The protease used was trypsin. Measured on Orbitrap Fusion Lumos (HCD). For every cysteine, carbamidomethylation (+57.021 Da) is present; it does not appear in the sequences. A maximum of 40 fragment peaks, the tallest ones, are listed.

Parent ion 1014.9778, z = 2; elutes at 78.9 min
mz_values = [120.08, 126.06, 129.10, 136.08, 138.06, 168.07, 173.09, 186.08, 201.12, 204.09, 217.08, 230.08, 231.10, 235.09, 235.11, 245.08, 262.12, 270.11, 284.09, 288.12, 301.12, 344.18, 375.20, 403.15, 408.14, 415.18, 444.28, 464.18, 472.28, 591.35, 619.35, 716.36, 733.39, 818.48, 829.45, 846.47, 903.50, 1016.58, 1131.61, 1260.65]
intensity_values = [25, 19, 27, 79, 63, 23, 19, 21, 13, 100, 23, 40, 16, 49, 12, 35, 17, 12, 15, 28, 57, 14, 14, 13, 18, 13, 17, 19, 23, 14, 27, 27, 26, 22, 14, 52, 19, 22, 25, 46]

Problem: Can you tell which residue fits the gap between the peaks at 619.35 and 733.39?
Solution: A difference of 114.04 is observed; it matches asparagine (N), residue mass 114.04.

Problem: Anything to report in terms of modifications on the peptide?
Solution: No.

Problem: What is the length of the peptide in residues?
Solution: 18 residues in total.

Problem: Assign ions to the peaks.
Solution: imm. F 120.08; imm. Y 136.08; internal-AT 173.09; y2-18 217.08; internal-ND 230.08; internal-TE 231.10; y2 235.09; internal-YA 235.11; internal-DE 245.08; internal-FN 262.12; y3-18 288.12; internal-AND 301.12; internal-TEI 344.18; internal-IFN 375.20; y4-18 403.15; internal-DEY 408.14; internal-GLDE 415.18; a4 444.28; internal-YAND 464.18; b4 472.28; a5 591.35; b5 619.35; b6-17 716.36; b6 733.39; a7 818.48; b7-17 829.45; b7 846.47; b8 903.50; b9 1016.58; b10 1131.61; b11 1260.65

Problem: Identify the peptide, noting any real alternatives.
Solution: KTEIFNIGLDEYANDATD (very high, 99%)

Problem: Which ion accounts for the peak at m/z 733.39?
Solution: The peak at m/z 733.39 belongs to b6, i.e. the first 6 residues (KTEIFN), charge 1+.